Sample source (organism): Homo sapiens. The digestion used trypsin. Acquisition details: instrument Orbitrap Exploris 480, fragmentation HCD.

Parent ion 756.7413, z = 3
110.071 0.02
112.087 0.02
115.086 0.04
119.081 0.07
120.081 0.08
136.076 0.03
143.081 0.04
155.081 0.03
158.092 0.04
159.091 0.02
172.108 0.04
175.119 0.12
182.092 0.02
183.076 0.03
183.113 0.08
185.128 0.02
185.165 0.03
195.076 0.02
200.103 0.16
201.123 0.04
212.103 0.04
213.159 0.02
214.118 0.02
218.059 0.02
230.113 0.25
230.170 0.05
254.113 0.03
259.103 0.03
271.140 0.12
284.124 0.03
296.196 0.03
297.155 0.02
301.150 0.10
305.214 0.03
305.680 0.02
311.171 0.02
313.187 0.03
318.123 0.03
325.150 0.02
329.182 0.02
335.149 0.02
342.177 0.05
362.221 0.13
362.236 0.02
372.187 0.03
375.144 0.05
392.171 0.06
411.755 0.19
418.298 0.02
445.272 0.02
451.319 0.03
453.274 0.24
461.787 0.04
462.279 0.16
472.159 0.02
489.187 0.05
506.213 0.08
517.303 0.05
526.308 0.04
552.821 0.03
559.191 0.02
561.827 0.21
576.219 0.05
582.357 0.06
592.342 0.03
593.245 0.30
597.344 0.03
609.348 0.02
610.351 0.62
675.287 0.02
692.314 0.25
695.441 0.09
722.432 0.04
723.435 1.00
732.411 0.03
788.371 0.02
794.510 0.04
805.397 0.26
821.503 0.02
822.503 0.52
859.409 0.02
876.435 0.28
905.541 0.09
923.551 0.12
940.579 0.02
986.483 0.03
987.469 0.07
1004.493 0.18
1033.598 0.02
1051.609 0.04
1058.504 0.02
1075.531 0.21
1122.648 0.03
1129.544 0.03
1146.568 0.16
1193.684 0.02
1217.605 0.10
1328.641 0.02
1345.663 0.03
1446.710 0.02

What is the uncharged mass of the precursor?
2267.202 Da, found by subtracting 1.00728 from the m/z and multiplying the difference by 3.

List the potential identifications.
[TMTpro]-GTFLVTQAAAQALVSNGC[Carbamidomethyl]R
Chance of being right: 0.99

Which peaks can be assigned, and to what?
b4 at 723.44; b3 at 610.35; b5 at 822.50; y5 at 593.25; y8 at 876.44; y7 at 805.40; y6 at 692.31; internal TQ at 230.11; y10 at 1075.53; y9 at 1004.49; y11 at 1146.57; internal QA at 200.10; y1 at 175.12; internal QAA at 271.14; b6 at 923.55; internal TQA at 301.15; y12 at 1217.61; a4 at 695.44; b6-H2O at 905.54; y4 at 506.21; Imm-F at 120.08; internal VT-H2O at 183.11; y9-NH3 at 987.47; y3 at 392.17; a3 at 582.36; y4-NH3 at 489.19; internal QAAA at 342.18; y5-NH3 at 576.22; y3-NH3 at 375.14; internal AA at 143.08; internal VT at 201.12; internal QA-CO at 172.11; a5 at 794.51; y1-NH3 at 158.09; b7 at 1051.61; internal TQ-H2O at 212.10; internal AA-CO at 115.09; tag ion at 305.21; b8 at 1122.65; y2-NH3 at 318.12; internal QAL at 313.19; internal TQAA at 372.19; y13 at 1345.66; internal SNG at 259.10; b3-H2O at 592.34; y11-NH3 at 1129.54; y9-H2O at 986.48; internal LV-CO at 185.17; y14 at 1446.71; internal GC[Carbamidomethyl] at 218.06; Imm-R-NH3 at 112.09; internal VTQ at 329.18; b9 at 1193.68; y2 at 335.15; y6-NH3 at 675.29; internal VTQ-H2O at 311.17; y10-NH3 at 1058.50; internal AL at 185.13; y7-NH3 at 788.37; b7-H2O at 1033.60; internal AAA at 214.12; internal LV at 213.16; b1 at 362.24; y13-NH3 at 1328.64; y8-NH3 at 859.41; b2-H2O at 445.27

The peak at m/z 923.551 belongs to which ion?
m/z 923.551 corresponds to b6, i.e. the first 6 residues (GTFLVT), charge 1+.

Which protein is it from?
(3R)-3-hydroxyacyl-CoA dehydrogenase (HSD17B8, Q92506), residues 130 to 148.

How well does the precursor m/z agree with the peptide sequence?
Compared with the calculated m/z (756.7412), the error amounts to +0.2 ppm.

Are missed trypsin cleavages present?
No site was missed.